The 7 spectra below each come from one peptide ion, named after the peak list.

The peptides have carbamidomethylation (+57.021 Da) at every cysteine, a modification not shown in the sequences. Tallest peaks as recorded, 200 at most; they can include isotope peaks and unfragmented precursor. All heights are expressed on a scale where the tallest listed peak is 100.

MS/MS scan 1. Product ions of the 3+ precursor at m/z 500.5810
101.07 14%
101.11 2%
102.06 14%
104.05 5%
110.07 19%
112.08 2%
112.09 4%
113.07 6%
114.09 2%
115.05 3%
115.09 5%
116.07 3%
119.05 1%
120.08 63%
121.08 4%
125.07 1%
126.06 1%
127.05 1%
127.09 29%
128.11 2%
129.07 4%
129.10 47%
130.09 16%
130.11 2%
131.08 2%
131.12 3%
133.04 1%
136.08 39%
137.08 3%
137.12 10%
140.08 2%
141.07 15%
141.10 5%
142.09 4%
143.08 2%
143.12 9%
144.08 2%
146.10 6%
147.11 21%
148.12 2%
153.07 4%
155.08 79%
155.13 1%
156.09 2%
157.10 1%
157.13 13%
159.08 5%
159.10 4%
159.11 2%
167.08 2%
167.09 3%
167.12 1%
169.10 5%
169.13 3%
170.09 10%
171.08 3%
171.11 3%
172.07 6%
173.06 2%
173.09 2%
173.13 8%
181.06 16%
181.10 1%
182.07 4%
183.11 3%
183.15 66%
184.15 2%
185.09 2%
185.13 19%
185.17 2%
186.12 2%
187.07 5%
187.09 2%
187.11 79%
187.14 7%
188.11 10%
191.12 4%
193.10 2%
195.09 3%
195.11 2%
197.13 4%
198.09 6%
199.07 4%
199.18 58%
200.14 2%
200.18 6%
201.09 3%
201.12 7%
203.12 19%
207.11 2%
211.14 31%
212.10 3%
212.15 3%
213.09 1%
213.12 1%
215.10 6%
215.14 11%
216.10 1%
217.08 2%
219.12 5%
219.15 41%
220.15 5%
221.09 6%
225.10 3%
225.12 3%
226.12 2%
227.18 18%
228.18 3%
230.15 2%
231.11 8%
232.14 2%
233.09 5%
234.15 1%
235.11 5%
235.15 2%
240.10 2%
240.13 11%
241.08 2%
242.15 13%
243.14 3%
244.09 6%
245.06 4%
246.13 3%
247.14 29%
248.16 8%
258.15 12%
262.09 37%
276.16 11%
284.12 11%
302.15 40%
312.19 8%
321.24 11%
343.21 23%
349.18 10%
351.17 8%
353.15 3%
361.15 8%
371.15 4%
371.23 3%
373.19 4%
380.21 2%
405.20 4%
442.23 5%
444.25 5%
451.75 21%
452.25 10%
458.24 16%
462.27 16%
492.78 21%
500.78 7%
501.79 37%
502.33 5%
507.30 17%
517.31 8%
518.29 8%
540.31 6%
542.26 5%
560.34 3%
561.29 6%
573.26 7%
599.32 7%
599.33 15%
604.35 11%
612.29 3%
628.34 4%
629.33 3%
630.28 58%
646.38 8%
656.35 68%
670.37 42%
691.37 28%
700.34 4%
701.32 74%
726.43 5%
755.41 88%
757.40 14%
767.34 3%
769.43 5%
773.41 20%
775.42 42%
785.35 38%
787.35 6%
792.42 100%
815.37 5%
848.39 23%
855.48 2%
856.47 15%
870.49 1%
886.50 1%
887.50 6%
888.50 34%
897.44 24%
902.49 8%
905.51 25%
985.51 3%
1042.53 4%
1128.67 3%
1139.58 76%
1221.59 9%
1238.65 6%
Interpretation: NM[Oxidation]VPGESVYGEK[Label:13C(6)15N(2)]R[Label:13C(6)15N(4)]
Chance of being right: 90%
Assigned peaks: immonium E (102.06), immonium M (104.05), immonium Y (136.08), immonium Y isotope (137.08), y1-H2O (167.12), y1 (185.13), b2-CH4SO (198.09), b2-NH3 (245.06), b2 (262.09), y2 (321.24), b3 (361.15), y4 (507.30), y10-H2O++ (561.29), y5 (670.37), y6 (769.43), y7 (856.47), y8 (985.51), y9 (1042.53), y10 (1139.58), y11 (1238.65)

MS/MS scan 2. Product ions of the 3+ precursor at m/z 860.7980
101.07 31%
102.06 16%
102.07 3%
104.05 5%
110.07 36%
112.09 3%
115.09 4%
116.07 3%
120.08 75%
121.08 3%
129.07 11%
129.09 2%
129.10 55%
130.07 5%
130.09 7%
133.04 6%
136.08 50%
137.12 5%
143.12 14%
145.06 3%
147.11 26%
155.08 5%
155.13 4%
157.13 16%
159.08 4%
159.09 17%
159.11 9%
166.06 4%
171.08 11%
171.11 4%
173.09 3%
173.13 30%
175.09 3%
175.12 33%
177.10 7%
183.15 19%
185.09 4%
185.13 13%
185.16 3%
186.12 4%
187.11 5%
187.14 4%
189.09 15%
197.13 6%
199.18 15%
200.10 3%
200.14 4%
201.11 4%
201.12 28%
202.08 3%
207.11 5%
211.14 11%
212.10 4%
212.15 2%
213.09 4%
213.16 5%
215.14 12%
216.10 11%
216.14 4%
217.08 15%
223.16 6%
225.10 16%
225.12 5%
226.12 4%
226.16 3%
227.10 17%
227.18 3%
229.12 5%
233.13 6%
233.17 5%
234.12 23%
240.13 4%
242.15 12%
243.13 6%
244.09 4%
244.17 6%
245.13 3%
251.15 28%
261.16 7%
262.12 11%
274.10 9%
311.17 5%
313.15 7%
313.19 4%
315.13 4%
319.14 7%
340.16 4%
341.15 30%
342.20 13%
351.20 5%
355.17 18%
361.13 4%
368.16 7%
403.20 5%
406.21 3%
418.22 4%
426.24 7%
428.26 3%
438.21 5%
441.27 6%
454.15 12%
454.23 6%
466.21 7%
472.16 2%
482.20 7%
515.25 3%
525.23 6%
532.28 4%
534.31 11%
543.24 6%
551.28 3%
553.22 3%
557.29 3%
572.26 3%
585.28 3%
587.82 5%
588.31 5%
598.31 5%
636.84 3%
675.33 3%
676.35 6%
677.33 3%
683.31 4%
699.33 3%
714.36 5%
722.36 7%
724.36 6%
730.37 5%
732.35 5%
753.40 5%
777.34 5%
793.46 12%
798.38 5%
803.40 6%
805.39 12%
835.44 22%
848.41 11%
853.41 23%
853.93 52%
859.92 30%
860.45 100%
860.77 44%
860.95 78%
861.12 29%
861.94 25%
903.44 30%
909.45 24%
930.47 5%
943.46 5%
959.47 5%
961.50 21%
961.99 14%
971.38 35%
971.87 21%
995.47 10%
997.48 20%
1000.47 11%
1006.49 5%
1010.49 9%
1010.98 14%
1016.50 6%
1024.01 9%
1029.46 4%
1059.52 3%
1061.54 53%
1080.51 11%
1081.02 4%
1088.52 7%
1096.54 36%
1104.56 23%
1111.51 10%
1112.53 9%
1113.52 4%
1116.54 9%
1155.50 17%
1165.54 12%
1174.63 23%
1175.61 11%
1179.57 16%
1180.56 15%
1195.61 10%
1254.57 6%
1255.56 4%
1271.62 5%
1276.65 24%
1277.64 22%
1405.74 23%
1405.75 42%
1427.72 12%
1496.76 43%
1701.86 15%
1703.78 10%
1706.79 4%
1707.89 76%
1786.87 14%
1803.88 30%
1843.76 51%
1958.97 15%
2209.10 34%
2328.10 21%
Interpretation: GHRIEEIPELPLVVEDKVESYK isolated at M+1
Chance of being right: 90%
Assigned peaks: immonium E (102.06), immonium H (110.07), immonium R-NH3 (112.09), y1-H2O (129.10), y1-NH3 (130.09), immonium Y (136.08), y1 (147.11), b7++ (418.22), b10++ (587.82), y10++ (598.31), b6 (722.36), y6 (753.40), b7 (835.44), y8 (997.48), b9 (1061.54), y9 (1096.54), b10 (1174.63), y10 (1195.61), y12 (1405.75)

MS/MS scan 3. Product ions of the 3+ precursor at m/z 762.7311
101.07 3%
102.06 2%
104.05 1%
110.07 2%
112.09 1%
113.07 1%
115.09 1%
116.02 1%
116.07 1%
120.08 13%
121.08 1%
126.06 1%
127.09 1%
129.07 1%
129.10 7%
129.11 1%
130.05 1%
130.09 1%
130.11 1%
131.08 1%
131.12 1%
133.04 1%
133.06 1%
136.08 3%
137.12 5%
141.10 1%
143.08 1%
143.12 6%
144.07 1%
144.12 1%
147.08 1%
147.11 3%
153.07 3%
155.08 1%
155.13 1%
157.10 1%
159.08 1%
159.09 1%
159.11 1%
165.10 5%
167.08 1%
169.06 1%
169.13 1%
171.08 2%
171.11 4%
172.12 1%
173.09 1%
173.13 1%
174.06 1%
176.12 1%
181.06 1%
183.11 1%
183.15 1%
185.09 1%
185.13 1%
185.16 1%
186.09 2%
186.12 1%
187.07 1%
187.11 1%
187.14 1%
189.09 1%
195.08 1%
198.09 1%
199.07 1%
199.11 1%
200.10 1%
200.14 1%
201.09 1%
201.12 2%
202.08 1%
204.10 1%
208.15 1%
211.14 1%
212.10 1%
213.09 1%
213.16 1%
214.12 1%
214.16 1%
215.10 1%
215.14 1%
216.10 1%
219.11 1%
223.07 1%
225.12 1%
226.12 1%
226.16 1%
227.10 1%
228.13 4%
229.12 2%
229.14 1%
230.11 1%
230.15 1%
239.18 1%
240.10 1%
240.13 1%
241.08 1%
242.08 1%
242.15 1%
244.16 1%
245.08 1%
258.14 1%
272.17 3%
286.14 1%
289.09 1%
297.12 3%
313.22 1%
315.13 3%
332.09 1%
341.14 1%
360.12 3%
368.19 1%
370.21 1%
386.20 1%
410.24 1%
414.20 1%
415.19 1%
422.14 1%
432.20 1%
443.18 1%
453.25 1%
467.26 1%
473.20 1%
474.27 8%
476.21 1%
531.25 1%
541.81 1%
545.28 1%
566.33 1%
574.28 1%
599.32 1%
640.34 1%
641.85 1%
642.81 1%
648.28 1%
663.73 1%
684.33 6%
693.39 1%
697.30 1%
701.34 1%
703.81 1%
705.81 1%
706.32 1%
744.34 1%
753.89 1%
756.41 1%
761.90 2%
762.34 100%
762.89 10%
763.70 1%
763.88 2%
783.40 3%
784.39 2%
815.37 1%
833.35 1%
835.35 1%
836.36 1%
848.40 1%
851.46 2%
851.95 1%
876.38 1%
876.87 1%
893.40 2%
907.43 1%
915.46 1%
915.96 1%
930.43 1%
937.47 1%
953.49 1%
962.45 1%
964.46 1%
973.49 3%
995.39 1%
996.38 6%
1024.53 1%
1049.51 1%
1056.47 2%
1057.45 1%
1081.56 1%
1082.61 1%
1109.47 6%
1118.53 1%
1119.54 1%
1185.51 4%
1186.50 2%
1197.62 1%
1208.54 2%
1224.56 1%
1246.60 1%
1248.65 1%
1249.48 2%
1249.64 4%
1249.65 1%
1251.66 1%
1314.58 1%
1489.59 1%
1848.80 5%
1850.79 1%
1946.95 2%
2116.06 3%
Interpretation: GLGLDESGTAK[Label:13C(6)15N(2)]PAGAGLVGQENAR[Label:13C(6)15N(4)]
Chance of being right: 99%
Assigned peaks: immonium Q (101.07), immonium E (102.06), a2 (143.12), a2 isotope (144.12), b2 (171.11), b2 isotope (172.12), y1 (185.13), a3 (200.14), b3 (228.13), b3 isotope (229.14), y3 (370.21), y6 (684.33), y14++ (693.39), y7 (783.40), y18++ (851.46), y18++ isotope (851.95), y9 (953.49), y20++ (973.49), y10 (1024.53), y11 (1081.56), y13 (1249.65), y22 (2116.06)

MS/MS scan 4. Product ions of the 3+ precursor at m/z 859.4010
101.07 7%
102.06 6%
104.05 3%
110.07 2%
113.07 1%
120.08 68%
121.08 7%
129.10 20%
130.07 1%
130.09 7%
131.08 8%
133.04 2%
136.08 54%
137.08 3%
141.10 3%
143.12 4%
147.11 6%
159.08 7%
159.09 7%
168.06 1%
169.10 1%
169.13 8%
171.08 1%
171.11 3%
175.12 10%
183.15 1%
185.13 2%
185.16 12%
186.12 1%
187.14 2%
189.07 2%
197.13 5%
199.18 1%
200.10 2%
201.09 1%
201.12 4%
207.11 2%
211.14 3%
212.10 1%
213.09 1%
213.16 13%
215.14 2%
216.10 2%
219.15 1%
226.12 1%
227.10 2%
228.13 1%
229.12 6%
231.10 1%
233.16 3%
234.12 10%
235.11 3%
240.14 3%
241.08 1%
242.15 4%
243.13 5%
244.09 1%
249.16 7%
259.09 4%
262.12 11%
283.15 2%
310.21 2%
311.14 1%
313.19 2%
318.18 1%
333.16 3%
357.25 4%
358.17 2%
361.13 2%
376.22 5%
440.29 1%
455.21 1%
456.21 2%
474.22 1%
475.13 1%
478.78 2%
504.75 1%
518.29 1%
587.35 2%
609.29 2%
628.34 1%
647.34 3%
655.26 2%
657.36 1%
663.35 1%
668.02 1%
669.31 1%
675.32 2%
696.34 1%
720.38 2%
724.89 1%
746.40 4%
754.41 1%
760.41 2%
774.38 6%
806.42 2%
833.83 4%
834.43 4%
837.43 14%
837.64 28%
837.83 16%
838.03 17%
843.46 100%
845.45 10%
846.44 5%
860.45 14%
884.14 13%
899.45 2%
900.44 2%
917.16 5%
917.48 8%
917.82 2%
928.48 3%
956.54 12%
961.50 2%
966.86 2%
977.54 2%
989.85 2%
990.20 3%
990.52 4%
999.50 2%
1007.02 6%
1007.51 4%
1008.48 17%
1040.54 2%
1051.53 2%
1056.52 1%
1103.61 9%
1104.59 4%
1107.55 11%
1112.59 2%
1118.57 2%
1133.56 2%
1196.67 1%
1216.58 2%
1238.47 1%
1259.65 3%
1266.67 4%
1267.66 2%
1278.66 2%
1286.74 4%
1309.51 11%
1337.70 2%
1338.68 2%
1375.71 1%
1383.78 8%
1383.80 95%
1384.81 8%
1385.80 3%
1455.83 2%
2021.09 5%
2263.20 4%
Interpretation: GMMDEEGNQFVAYFLPVEETLR isolated at M+1
Chance of being right: 90%
Assigned peaks: immonium Q (101.07), immonium E (102.06), immonium M (104.05), immonium F (120.08), immonium F isotope (121.08), immonium Y (136.08), immonium Y isotope (137.08), y1 (175.12), y3-H2O++ (186.12), b2 (189.07), internal LPV (310.21), internal FVA (318.18), y8++ (478.78), y4 (518.29), y5 (647.34), y6 (746.40), y7 (843.46), y8 (956.54), y9 (1103.61), y10 (1266.67), b12 (1309.51), y11 (1337.70)

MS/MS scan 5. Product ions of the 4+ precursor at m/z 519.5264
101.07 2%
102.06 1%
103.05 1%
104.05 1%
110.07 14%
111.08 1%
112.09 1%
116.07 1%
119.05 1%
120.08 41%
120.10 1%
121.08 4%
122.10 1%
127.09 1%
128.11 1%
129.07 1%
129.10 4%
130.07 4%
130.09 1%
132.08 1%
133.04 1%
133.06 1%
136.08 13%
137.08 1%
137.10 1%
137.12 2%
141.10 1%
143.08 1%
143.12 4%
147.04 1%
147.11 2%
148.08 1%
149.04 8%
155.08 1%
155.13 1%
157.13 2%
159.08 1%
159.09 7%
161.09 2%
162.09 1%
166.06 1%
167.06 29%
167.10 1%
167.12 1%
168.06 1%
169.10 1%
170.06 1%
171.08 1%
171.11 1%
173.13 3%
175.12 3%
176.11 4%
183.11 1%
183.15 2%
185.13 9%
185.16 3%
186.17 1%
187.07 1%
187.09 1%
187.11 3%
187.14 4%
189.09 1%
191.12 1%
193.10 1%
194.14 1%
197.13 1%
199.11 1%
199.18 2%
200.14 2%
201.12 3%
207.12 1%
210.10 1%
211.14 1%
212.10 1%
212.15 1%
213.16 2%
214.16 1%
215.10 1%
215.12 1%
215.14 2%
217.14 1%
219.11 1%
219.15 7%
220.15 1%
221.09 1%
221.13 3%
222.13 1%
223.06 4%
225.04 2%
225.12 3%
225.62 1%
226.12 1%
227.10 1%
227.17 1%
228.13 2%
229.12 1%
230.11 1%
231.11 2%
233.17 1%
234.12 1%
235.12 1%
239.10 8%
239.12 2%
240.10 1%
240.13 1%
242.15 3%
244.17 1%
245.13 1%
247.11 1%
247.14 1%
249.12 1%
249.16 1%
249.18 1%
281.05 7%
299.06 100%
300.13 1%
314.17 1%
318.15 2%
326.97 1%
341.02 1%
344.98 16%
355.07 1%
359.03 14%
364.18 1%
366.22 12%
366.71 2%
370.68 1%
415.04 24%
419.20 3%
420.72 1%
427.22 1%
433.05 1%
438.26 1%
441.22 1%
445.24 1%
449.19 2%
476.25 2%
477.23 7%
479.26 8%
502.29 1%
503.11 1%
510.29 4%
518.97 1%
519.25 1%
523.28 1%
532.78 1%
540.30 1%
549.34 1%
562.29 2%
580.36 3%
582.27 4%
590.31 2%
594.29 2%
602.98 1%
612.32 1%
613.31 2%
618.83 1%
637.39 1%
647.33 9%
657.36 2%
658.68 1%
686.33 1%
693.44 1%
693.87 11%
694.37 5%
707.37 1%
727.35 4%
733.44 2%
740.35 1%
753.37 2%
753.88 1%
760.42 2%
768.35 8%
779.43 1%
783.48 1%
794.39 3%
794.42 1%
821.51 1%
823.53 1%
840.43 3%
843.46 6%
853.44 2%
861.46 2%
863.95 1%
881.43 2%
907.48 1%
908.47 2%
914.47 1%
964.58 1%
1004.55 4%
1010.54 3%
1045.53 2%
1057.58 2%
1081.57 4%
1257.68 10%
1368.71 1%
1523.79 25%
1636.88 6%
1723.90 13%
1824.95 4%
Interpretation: R[Label:13C(6)15N(4)]HDYWLLAGIINHGYAR[Label:13C(6)15N(4)]
Chance of being right: 90%
Assigned peaks: immonium H (110.07), immonium H isotope (111.08), immonium Y (136.08), immonium Y isotope (137.08), immonium W (159.09), y1-H2O (167.12), y1 (185.13), b3++ (210.10), y4-NH3++ (230.11), y6++ (364.18), b3 (419.20), y7++ (420.72), b6++ (441.22), y4 (476.25), y10-NH3++ (532.78), b4 (582.27), y5 (613.31), y6 (727.35), a5 (740.35), b5 (768.35), y7 (840.43), b6 (881.43), y9 (1010.54), y10 (1081.57)

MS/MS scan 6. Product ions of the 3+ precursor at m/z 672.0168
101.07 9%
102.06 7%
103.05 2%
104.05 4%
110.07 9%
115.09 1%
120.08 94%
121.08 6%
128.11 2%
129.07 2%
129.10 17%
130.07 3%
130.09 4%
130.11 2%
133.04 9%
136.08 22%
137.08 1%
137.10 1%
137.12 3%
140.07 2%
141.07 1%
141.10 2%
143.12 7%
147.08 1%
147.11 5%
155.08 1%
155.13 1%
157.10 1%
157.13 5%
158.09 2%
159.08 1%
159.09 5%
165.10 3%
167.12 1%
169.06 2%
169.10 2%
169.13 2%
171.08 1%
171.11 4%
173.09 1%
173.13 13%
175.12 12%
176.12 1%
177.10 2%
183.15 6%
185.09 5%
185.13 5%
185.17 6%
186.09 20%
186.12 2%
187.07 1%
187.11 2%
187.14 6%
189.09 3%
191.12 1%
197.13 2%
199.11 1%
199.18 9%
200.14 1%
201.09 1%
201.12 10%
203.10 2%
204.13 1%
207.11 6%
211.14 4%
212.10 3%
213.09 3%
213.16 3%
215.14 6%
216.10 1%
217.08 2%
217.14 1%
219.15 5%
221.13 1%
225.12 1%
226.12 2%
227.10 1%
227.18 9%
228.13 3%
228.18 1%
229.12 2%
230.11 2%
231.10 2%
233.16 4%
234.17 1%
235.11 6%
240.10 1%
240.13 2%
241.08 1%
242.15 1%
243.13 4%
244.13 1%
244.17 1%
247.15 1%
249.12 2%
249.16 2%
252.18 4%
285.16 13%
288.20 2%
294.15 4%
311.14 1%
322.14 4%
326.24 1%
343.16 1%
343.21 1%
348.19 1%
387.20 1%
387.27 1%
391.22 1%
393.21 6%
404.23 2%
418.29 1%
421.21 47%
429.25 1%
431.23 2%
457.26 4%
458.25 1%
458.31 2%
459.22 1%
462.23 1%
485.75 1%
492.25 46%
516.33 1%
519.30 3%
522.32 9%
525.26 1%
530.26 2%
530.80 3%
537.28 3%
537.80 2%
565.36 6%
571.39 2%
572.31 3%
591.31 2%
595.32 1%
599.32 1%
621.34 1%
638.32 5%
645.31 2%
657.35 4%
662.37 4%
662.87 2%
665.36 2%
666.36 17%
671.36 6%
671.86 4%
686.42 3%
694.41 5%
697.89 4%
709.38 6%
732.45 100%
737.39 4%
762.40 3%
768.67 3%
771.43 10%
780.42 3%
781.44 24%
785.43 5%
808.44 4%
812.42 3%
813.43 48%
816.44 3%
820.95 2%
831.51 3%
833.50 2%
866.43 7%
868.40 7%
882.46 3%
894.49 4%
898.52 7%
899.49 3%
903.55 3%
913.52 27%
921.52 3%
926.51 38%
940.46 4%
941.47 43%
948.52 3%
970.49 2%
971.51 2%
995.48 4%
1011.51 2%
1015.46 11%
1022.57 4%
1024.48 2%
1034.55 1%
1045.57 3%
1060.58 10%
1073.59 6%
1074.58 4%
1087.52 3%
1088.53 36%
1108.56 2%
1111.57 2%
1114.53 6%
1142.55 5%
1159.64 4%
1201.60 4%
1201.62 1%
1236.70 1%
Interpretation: R[Label:13C(6)15N(4)]PPSAFFLFCSEFR[Label:13C(6)15N(4)]PK[Label:13C(6)15N(2)]
Chance of being right: 99%
Assigned peaks: immonium E (102.06), immonium F (120.08), immonium F isotope (121.08), immonium C(cam) (133.04), y1-H2O (137.12), y1 (155.13), y2-H2O (234.17), b2-NH3 (247.15), y2 (252.18), b3-H2O (343.21), y6++ (391.22), y3 (418.29), b4-NH3 (431.23), y7-H2O++ (462.23), b5 (519.30), internal SEFR[Label:13C(6)15N(4)] (530.26), y4 (565.36), b6 (666.36), y5 (694.41), y6 (781.44), b7 (813.43), a8 (898.52), b8 (926.51), y7 (941.47), b9 (1073.59), y8 (1088.53), y9 (1201.60)

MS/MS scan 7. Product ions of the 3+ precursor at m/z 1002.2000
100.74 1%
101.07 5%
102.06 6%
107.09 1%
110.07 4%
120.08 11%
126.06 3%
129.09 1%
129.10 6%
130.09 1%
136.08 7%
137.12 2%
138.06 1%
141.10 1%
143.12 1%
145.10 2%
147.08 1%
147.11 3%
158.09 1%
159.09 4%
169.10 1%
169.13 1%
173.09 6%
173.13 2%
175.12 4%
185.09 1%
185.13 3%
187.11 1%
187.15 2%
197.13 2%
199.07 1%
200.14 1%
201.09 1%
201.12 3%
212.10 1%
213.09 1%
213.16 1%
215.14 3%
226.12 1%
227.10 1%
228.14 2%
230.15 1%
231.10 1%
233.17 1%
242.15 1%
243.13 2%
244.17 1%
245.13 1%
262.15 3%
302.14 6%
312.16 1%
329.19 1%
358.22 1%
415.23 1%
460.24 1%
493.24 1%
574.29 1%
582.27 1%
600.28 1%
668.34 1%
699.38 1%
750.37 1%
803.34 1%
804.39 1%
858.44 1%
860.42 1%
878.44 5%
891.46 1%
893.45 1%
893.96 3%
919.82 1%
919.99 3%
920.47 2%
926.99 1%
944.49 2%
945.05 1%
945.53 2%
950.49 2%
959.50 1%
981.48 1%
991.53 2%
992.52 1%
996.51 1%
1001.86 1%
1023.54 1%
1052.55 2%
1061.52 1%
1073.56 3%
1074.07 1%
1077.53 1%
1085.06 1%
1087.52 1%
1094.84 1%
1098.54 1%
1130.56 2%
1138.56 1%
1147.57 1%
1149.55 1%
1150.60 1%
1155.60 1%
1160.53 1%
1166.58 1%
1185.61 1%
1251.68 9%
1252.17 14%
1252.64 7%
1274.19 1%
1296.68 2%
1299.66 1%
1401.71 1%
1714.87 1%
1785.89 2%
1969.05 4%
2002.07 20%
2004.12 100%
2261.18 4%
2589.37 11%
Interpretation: TAELSPFIVFIAPTDKAEESEALQQLR isolated at M+1
Chance of being right: 90%
Assigned peaks: immonium Q (101.07), immonium E (102.06), immonium F (120.08), a2 (145.10), y1-NH3 (158.09), b2 (173.09), y1 (175.12), b3 (302.14), b4 (415.23), y13-NH3++ (750.37), y16++ (893.45), p+++ (1001.86), y18++ (1023.54), y9 (1073.56), b21++ (1138.56), y22++ (1251.68), y15 (1714.87), y16 (1785.89), y23 (2589.37)

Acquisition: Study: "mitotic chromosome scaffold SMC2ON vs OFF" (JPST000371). The biological source of the sample is Gallus gallus. Digestion protease: trypsin. Spectrometer: LTQ Orbitrap Velos.